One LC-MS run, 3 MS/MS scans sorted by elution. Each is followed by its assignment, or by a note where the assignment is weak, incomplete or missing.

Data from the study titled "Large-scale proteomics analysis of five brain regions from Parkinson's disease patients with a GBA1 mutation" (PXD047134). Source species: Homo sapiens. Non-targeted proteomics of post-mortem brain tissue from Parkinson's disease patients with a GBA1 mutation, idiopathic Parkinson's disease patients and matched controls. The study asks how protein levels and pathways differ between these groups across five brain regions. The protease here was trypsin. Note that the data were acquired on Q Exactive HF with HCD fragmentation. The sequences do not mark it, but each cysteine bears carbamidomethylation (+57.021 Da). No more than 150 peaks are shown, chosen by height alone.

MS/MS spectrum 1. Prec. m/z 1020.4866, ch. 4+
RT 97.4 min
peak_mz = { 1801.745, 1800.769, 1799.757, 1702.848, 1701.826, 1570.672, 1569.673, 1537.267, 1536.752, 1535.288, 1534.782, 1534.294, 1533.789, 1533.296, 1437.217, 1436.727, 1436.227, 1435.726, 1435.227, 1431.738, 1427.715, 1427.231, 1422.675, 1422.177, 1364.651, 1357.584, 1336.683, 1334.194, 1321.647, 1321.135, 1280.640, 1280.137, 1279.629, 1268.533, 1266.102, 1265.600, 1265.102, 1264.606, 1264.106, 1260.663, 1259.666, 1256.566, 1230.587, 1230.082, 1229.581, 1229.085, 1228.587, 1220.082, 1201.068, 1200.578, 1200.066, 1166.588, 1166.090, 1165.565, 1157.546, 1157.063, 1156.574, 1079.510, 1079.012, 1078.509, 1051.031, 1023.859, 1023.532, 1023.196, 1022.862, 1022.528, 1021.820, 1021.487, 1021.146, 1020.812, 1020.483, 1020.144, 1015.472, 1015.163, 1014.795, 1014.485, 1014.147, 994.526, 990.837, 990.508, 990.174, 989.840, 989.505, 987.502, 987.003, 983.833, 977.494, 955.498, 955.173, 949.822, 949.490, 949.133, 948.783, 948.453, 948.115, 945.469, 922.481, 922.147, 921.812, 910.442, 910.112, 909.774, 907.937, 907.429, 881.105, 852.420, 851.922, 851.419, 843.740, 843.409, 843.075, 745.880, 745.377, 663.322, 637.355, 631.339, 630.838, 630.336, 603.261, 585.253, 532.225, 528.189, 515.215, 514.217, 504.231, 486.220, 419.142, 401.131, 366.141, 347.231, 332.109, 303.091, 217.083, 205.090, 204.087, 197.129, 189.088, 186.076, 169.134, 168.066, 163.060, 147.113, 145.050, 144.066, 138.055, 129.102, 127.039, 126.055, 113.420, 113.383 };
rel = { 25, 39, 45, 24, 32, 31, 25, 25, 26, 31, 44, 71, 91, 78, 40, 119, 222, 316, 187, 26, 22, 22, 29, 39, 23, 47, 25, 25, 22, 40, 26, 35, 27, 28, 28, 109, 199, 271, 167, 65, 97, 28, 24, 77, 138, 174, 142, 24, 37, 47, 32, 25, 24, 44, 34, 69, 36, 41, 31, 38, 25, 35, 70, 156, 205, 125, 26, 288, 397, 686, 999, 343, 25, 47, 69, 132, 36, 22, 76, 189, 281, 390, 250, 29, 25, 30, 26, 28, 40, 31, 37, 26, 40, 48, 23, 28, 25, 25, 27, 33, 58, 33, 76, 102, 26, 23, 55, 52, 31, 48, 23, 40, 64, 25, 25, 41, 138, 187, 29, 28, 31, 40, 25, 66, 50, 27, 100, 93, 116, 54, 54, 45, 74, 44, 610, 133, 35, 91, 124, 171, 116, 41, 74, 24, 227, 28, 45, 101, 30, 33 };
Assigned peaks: 138.055 is HexNAc fragment | 144.066 is HexNAc fragment | 168.066 is HexNAc-2H2O | 169.134 is a2 | 186.076 is HexNAc-H2O | 197.129 is b2 | 204.087 is HexNAc | 205.090 is HexNAc isotope | 366.141 is HexHexNAc | 528.189 is Hex2HexNAc | 637.355 is b6 | 663.322 is y5 | 921.812 is y24 3+ | 922.147 is y24 3+ isotope | 922.481 is y24 3+ 2nd isotope | 949.490 is y16 2+ | 1020.483 is precursor 4+ | 1022.528 is Y1 3+ | 1022.862 is Y1 3+ isotope | 1023.196 is Y1 3+ 2nd isotope | 1023.532 is Y1 3+ 3rd isotope | 1431.738 is Y0 2+ | 1533.296 is Y1 2+ | 1533.789 is Y1 2+ isotope | 1534.294 is Y1 2+ 2nd isotope
Best candidate: VPPTLEVTQQPVRAENQVN(+1216.42)VTCQVR [fairly confident]
Mods: an N-glycan of composition HexNAc2Hex5 on N19 | Calculated monoisotopic mass: 4077.9046 Da | Stretches of unproven order: P3-E6, V7-Q9, Q10-V20, T21-R25

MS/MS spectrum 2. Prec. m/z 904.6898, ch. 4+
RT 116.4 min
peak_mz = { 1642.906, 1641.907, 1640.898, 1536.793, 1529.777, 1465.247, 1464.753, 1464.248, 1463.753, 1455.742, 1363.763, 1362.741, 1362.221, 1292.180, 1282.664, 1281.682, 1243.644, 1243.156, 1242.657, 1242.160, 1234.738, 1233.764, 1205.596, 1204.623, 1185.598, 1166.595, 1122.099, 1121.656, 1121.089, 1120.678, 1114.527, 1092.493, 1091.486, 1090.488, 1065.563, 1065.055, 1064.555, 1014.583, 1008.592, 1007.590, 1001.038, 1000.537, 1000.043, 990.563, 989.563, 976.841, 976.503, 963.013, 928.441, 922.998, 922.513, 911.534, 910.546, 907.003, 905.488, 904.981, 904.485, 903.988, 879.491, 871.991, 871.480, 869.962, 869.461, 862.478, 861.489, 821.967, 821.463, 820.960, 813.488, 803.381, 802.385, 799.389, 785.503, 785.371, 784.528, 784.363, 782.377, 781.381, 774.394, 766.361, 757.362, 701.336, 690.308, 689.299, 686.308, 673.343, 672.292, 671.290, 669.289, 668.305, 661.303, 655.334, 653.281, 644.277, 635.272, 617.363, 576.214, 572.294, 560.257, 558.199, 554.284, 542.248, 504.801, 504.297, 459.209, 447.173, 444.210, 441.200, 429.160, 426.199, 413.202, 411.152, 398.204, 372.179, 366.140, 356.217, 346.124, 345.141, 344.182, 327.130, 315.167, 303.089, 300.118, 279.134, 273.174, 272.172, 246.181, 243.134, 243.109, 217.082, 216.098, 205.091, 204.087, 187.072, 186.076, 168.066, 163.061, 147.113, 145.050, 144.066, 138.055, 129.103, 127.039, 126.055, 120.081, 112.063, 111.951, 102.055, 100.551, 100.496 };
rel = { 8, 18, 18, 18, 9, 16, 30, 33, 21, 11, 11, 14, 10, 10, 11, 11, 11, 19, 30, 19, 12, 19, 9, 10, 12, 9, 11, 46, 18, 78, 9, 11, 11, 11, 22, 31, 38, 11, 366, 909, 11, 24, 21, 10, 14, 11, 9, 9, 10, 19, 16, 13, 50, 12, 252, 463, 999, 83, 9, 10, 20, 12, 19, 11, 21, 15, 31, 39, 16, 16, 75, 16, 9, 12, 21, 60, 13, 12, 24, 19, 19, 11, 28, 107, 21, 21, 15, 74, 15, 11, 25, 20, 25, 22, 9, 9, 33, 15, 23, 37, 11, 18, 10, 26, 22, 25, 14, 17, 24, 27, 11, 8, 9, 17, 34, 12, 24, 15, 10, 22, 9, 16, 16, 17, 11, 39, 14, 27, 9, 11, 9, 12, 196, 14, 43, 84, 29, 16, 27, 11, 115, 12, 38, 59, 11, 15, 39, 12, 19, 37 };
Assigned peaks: no assignments
Best candidate: unidentified

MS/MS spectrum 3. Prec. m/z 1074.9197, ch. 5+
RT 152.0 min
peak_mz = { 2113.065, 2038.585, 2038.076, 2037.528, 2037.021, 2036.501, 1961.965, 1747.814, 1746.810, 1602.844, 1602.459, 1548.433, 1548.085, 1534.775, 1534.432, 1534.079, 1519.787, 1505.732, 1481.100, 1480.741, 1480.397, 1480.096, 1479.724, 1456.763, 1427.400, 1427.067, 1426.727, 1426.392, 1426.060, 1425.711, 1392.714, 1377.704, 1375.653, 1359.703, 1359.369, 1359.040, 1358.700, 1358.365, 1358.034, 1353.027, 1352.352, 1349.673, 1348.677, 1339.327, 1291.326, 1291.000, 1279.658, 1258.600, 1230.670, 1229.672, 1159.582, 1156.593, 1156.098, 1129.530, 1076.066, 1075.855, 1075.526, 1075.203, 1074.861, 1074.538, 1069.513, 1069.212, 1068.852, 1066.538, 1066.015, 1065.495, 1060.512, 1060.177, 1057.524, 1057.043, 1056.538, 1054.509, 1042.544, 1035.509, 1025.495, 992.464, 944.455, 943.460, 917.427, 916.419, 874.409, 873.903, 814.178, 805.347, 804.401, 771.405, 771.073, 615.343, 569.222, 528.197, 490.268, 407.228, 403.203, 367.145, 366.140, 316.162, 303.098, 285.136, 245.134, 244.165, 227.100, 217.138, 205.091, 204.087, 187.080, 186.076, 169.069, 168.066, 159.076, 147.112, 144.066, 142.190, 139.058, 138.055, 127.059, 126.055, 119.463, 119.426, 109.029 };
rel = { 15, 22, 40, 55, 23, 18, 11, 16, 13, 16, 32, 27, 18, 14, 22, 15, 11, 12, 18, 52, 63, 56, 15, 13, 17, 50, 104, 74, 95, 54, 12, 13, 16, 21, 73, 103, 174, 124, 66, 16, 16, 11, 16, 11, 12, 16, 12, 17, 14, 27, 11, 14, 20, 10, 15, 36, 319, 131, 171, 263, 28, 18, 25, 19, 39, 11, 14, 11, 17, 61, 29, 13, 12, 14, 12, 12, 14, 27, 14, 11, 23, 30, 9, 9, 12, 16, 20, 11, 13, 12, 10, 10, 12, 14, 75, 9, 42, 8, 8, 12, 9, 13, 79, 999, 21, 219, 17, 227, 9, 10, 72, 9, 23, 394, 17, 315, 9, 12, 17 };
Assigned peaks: 138.055 is HexNAc fragment | 139.058 is HexNAc fragment isotope | 144.066 is HexNAc fragment | 147.112 is y1 | 159.076 is internal-TG | 168.066 is HexNAc-2H2O | 169.069 is HexNAc-2H2O isotope | 186.076 is HexNAc-H2O | 187.080 is HexNAc-H2O isotope | 204.087 is HexNAc | 205.091 is HexNAc isotope | 217.138 is internal-IM-CO | 244.165 is y2 | 245.134 is internal-IM | 366.140 is HexHexNAc | 367.145 is HexHexNAc isotope | 490.268 is b5 | 528.197 is Hex2HexNAc | 615.343 is y10 2+ | 804.401 is y6 | 1056.538 is y18 2+ | 1057.043 is y18 2+ isotope | 1057.524 is b10-H2O | 1229.672 is y10 | 1230.670 is y10 isotope | 1358.034 is Y1 3+ | 1358.365 is Y1 3+ isotope | 1358.700 is Y1 3+ 2nd isotope | 1359.040 is Y1 3+ 3rd isotope | 1392.714 is y11 | 1425.711 is Y2 3+ | 1479.724 is Y3 3+
Best candidate: LAYAAIN(+1501.56)DSRVPIMELPTYTGSIYPTVKPYHYPK [fairly confident]
Mods: an N-glycan of composition HexNAc5Hex3 on N7 | Calculated monoisotopic mass: 5369.5463 Da | Organism: Homo sapiens | Stretches of unproven order: L1-A5, I6-L16, P17-I23, P25-K28, P29-Y32